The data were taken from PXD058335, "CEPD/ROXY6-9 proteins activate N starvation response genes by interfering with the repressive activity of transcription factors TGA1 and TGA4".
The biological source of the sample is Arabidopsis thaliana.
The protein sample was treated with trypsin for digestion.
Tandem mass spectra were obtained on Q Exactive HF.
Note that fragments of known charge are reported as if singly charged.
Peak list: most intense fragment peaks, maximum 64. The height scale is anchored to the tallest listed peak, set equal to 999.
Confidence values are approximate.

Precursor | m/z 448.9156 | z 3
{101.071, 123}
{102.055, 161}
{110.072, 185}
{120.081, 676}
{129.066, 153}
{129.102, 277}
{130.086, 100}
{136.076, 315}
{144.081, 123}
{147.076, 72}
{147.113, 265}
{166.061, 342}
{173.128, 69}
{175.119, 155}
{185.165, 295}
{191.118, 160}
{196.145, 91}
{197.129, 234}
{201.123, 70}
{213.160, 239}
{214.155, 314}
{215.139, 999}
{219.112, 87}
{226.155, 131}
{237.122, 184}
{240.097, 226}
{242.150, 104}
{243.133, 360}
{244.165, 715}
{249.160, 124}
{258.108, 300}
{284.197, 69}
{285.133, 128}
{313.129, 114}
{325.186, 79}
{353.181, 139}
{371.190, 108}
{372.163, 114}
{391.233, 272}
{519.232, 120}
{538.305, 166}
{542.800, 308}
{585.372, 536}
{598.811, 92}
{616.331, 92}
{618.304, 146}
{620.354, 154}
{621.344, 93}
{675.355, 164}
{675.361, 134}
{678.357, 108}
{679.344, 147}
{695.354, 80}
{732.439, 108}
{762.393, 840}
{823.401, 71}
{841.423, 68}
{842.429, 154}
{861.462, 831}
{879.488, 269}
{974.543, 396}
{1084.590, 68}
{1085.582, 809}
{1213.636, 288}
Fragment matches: {"y1 +K": 147.113, "y2 +P": 244.165, "y3 +F": 391.233, "y4 +F": 538.305, "y5 +H": 675.361, "y6 +S": 762.393, "y7 +V": 861.462, "y8 +I": 974.543, "y10++ +EQ": 616.331, "b2 +LE": 243.133, "b3 +Q": 371.190, "y1-H2O": 129.102, "y1-NH3": 130.086, "y2-H2O": 226.155, "y9-H2O": 1084.590, "y9-NH3": 1085.582, "y9-H2O++": 542.800, "y10-H2O": 1213.636, "b3-H2O": 353.181, "a2": 215.139, "internal IV-CO": 185.165, "internal IV": 213.160, "internal QI-CO": 214.155, "internal EQ-H2O": 240.097, "internal QI": 242.150, "internal EQ": 258.108, "internal HF": 285.133, "internal SHFF": 519.232, "immonium Q": 101.071, "immonium E": 102.055, "immonium H": 110.072, "immonium F": 120.081}
Match: LEQIVSHFFPK [firm]
PTMs: none
Intensity explained: 68%
Bonds covered: 10 of 10
Precursor neutral mass: 1343.725 Da
Residues the ladder does not order: none